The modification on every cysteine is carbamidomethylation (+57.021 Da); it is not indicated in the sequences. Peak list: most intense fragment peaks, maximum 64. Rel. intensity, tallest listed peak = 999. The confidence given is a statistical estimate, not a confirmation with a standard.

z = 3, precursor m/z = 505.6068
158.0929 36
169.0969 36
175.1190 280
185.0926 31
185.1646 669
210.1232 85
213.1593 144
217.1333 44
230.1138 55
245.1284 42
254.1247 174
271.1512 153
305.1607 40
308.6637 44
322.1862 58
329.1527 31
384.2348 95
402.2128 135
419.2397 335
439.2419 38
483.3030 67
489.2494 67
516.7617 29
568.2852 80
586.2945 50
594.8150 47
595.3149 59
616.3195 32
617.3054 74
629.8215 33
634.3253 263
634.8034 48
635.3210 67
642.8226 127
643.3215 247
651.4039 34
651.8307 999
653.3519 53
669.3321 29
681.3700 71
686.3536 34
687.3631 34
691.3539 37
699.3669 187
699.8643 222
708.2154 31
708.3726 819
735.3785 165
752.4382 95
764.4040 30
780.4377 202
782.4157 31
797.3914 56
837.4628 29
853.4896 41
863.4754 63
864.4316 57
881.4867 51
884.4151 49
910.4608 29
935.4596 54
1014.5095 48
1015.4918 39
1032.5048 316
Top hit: VLNRPAETQSPFR, almost certain
Molecular formula: C66H107N21O20
Theoretical neutral mass: 1513.8001 Da
Precursor error: -1.0 ppm
Matched intensity: 87%
Source protein: Transcriptional regulator (GntR family) (Rmet_0833, Q1LQ57)
Taxon: Cupriavidus metallidurans
Marked peaks: 175.12: y1, 322.19: y2, 419.24: y3, 210.12: y3++, 634.33: y5, 735.38: y6, 864.43: y7, 935.46: y8, 1032.50: y9, 516.76: y9++, 594.82: y10++, 651.83: y11++, 708.37: y12++, 213.16: b2, 483.30: b4, 780.44: b7, 881.49: b8, 158.09: y1-NH3, 305.16: y2-NH3, 402.21: y3-NH3, 489.25: y4-NH3, 245.13: y4-NH3++, 616.32: y5-H2O, 617.31: y5-NH3, 308.66: y5-H2O++, 1014.51: y9-H2O, 1015.49: y9-NH3, 586.29: y10-NH3++, 642.82: y11-H2O++, 643.32: y11-NH3++, 699.37: y12-H2O++, 699.86: y12-NH3++, 863.48: b8-H2O, 185.16: a2, 752.44: a7, 853.49: a8, 169.10: int(PA), 185.09: int(SP), 230.11: int(TQ), 271.15: int(NR), 384.23: int(LNR), 439.24: int(NRPA), 595.31: y10++ isotope

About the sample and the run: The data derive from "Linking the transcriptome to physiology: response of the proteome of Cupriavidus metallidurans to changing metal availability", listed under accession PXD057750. The sample originates from Cupriavidus metallidurans CH34. Experimental condition: medium: Tris-buffered mineral salt medium with sodium gluconate. Protein digestion was performed with trypsin. The instrument in this experiment was Orbitrap Exploris 480; ions were fragmented by HCD.